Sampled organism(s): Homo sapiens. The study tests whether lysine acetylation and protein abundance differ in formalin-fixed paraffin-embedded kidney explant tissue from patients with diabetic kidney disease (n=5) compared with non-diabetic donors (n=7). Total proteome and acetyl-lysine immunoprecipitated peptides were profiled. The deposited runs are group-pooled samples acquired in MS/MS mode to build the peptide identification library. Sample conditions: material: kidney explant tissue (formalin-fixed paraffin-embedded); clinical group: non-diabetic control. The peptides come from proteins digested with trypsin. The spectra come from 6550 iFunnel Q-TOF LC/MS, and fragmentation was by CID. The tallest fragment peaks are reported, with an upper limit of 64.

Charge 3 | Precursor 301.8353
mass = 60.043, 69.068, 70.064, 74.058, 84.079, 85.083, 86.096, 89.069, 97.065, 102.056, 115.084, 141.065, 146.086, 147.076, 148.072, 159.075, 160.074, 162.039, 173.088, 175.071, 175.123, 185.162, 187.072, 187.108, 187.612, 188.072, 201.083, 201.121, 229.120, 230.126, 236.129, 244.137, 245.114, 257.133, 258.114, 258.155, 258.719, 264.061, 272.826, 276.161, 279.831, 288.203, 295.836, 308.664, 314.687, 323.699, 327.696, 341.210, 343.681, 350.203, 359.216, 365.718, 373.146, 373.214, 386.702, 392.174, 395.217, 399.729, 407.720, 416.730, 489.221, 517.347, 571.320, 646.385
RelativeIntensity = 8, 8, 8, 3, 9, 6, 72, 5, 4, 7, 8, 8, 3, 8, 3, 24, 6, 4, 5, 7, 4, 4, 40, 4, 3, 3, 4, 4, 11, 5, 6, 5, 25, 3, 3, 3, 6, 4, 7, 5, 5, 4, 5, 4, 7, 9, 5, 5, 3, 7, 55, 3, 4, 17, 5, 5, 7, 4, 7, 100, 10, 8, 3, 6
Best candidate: ADAETLRK
Est. probability: 0.80
Peak annotations: 517.347 is y4, 646.385 is y5, 323.699 is y5++, 359.216 is y6++, 416.730 is y7++, 187.072 is b2, 407.720 is y7-H2O++, 159.075 is a2, 295.836 is precursor-H2O+++, 86.096 is Imm-L/I, 102.056 is Imm-E